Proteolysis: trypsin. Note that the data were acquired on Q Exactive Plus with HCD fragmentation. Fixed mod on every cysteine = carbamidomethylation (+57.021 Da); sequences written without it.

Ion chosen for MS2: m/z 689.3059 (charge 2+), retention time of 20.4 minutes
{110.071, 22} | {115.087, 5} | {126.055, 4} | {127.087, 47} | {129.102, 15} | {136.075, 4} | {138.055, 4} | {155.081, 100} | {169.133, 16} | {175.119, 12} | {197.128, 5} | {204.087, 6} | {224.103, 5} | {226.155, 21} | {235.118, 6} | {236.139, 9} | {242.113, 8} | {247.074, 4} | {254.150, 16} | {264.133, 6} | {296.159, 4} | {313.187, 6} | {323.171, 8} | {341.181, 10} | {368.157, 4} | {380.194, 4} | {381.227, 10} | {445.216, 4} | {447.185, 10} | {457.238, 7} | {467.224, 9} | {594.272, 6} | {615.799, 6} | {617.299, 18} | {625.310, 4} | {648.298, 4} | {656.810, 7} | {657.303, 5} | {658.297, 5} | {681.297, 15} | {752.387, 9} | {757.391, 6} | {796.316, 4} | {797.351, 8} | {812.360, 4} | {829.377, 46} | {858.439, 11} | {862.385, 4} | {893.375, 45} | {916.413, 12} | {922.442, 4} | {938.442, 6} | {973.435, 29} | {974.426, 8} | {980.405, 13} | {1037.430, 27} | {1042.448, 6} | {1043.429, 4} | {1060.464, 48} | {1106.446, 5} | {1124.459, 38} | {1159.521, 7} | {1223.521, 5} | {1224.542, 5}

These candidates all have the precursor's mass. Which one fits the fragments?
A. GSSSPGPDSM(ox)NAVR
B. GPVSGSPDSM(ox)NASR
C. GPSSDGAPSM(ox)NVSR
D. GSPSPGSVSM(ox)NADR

B, namely GPVSGSPDSM(ox)NASR.

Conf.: 99%
Labelled peaks: 175.119 [y1]; 594.272 [y5]; 681.297 [y6]; 796.316 [y7]; 893.375 [y8]; 447.185 [y8^2+]; 980.405 [y9]; 1037.430 [y10]; 1124.459 [y11]; 1223.521 [y12]; 155.081 [b2]; 254.150 [b3]; 341.181 [b4]; 617.299 [y6-CH4SO]; 829.377 [y8-CH4SO]; 916.413 [y9-CH4SO]; 973.435 [y10-CH4SO]; 1060.464 [y11-CH4SO]; 1106.446 [y11-H2O]; 236.139 [b3-H2O]; 323.171 [b4-H2O]; 380.194 [b5-H2O]; 467.224 [b6-H2O]; 127.087 [a2]; 226.155 [a3]; 313.187 [a4]; 657.303 [precursor-CH4SO^2+]; 169.133 [int PV-CO]; 197.128 [int PV]; 224.103 [int GSP-H2O]; 242.113 [int GSP]